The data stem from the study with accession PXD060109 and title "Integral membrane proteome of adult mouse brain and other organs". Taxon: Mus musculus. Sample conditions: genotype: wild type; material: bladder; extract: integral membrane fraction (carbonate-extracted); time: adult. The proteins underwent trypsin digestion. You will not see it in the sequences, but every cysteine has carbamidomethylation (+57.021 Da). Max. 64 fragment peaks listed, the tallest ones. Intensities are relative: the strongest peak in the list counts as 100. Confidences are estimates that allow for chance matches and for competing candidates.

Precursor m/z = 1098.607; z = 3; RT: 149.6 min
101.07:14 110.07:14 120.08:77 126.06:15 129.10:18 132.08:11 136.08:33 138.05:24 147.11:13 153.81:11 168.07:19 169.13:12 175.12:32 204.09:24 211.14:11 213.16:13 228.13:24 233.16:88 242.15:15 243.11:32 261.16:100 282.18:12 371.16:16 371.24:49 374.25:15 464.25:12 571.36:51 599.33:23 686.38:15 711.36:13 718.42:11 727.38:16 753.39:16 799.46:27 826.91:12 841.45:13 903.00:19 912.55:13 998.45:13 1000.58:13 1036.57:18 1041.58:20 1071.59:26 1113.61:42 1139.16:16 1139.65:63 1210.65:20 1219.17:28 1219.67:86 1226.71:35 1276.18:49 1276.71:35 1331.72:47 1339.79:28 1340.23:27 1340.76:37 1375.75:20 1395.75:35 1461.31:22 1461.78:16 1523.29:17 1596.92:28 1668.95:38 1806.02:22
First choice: FLLNQQICPVLYHAGTVLLNSLLDTVPVR
Certainty: secure
Modified residues: only the fixed ones; Formula: C151H245N39O41S; Calculated mass: 3292.8006 Da; Backbone bonds with an ion: 15 of 28
Peak identities:
101.07 14 imm(Q)
110.07 14 imm(H)
120.08 77 imm(F)
126.06 15 none
129.10 18 none
132.08 11 none
136.08 33 imm(Y)
138.05 24 none
147.11 13 none
153.81 11 none
168.07 19 none
169.13 12 none
175.12 32 y1
204.09 24 none
211.14 11 none
213.16 13 VL internal
228.13 24 LN internal
233.16 88 a2
242.15 15 none
243.11 32 NQ internal
261.16 100 b2
282.18 12 none
371.16 16 none
371.24 49 y3
374.25 15 b3
464.25 12 none
571.36 51 y5
599.33 23 b5-NH3
686.38 15 y6
711.36 13 none
718.42 11 none
727.38 16 b6-NH3
753.39 16 none
799.46 27 y7
826.91 12 none
841.45 13 none
903.00 19 y17++
912.55 13 y8
998.45 13 none
1000.58 13 none
1036.57 18 none
1041.58 20 none
1071.59 26 none
1113.61 42 y10
1139.16 16 y21++
1139.65 63 none
1210.65 20 y22-NH3++
1219.17 28 y22++
1219.67 86 none
1226.71 35 y11
1276.18 49 none
1276.71 35 none
1331.72 47 none
1339.79 28 y12
1340.23 27 none
1340.76 37 none
1375.75 20 none
1395.75 35 none
1461.31 22 none
1461.78 16 none
1523.29 17 none
1596.92 28 y15
1668.95 38 none
1806.02 22 none